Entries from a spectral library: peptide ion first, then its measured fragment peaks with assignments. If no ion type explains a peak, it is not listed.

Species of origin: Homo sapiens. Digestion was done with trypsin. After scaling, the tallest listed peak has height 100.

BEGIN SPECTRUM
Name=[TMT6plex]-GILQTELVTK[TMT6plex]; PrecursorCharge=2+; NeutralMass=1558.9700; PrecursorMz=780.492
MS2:
230.170:100 = tag ion / 259.197:6 = a1 / 287.191:45 = b1 /
372.281:58 = a2 / 376.277:40 = y1 / 400.276:81 = b2 /
477.323:47 = y2 / 513.360:49 = b3 / 576.394:39 = y3 /
641.422:38 = b4 / 689.482:32 = y4 / 724.458:5 = b5-H2O /
742.471:21 = b5 / 771.487:5 = precursor-H2O 2+ / 818.516:19 = y5 /
871.508:64 = b6 / 919.562:42 = y6 / 956.595:7 = a7 /
984.597:34 = b7 / 1030.604:6 = y7-NH3 / 1047.628:18 = y7 /
1083.665:24 = b8 / 1160.711:22 = y8 / 1184.717:7 = b9
END SPECTRUM
Confidence: confident, 99%

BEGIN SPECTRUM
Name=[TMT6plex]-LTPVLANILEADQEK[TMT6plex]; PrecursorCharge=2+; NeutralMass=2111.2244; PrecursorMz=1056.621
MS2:
169.134:5 = int. PV-CO / 197.129:9 = int. PV / 230.170:100 = tag ion /
310.212:7 = int. PVL / 315.259:43 = a1 / 343.255:68 = b1 /
376.277:27 = y1 / 416.308:9 = a2 / 444.301:69 = b2 /
612.432:10 = a4 / 633.376:40 = y3 / 640.423:29 = b4 /
748.400:6 = y4 / 753.505:10 = b5 / 819.446:11 = y5 /
938.581:8 = b7 / 948.489:9 = y6 / 1061.584:7 = y7
END SPECTRUM
Confidence: confident, 99%